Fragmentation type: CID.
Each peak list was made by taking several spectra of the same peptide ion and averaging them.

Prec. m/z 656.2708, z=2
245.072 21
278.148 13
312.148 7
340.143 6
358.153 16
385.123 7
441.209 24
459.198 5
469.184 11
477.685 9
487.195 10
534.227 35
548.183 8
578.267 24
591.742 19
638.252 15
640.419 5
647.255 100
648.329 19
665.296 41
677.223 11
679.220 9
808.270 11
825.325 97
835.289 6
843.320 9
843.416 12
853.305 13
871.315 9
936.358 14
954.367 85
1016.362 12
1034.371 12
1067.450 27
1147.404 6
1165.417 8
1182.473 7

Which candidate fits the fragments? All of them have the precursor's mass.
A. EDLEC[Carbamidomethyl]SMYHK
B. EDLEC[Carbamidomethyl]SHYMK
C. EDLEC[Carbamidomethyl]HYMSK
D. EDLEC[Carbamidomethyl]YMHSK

Selected: B, EDLEC[Carbamidomethyl]SHYMK.

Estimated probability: 0.99
Assignments: 278.148 = y2 +MK, 441.209 = y3 +Y, 578.267 = y4 +H, 665.296 = y5 +S, 825.325 = y6 +C[Carbamidomethyl], 954.367 = y7 +E, 477.685 = y7++, 1067.450 = y8 +L, 534.227 = y8++, 1182.473 = y9 +D, 591.742 = y9++, 245.072 = b2 +ED, 358.153 = b3 +L, 487.195 = b4 +E, 871.315 = b7 +C[Carbamidomethyl]SH, 1034.371 = b8 +Y, 1165.417 = b9 +M, 936.358 = y7-H2O, 340.143 = b3-H2O, 469.184 = b4-H2O, 853.305 = b7-H2O, 1016.362 = b8-H2O, 1147.404 = b9-H2O, 459.198 = a4, 843.320 = a7, 647.255 = precursor-H2O++, 385.123 = int(C[Carbamidomethyl]SH), 548.183 = int(C[Carbamidomethyl]SHY)